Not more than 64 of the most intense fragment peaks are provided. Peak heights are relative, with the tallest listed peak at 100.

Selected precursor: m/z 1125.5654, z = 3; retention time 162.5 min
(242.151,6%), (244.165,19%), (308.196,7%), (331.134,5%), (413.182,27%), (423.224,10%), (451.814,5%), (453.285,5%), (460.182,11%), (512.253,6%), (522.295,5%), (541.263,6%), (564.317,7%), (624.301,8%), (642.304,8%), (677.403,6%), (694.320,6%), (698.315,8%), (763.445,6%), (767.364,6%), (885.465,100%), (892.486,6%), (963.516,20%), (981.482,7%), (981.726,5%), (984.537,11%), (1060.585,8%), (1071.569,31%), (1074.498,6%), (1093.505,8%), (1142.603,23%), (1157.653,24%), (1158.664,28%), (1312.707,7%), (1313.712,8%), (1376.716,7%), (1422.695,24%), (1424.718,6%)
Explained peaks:
y2: 244.17
y8: 885.47
y9: 984.54
y10: 1071.57
y11: 1142.60
y13: 1312.71
b3: 331.13
b4: 460.18
b7: 767.36
b9: 981.48
b13: 1422.70
y14-NH3: 1424.72
int LQ: 242.15
int PPL: 308.20
int WEP: 413.18
int PPLD: 423.22
int PWEV: 512.25
int PPLDV: 522.30
int PSDQL: 541.26
int PSDQLT: 642.30
int PWEVEG: 698.32
y13 M+1: 1313.71
Sequences that fit:
1) SGWEPPLDVLQEAPWEVEGLASVPSDQLTPK - fairly confident, 90%
Elemental formula: C153H232N36O50 | Calculated mass: 3373.6718 Da | Intensity explained: 69% | From protein: Epidermal growth factor receptor kinase substrate 8-like protein 2 (Eps8l2, Q99K30) | Protein positions: 424-454 | Measured neutral mass: 3373.674 Da | Residues the ladder does not order: S1-W3, P5-L7, D8-V9, L10-A13, P14-E18, G19-L20, P24-T29, P30-K31

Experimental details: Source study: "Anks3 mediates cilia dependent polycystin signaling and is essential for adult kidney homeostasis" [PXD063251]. Organism of origin: Mus musculus. Sample details: strain: Pkd1 flox/flox; Pax8rtTA; TetOCre; material: primary kidney cell culture; extract: anti-Anks3 immunoprecipitate, 75 kDa gel band. Proteolysis was carried out with trypsin. Instrument | Q Exactive Plus.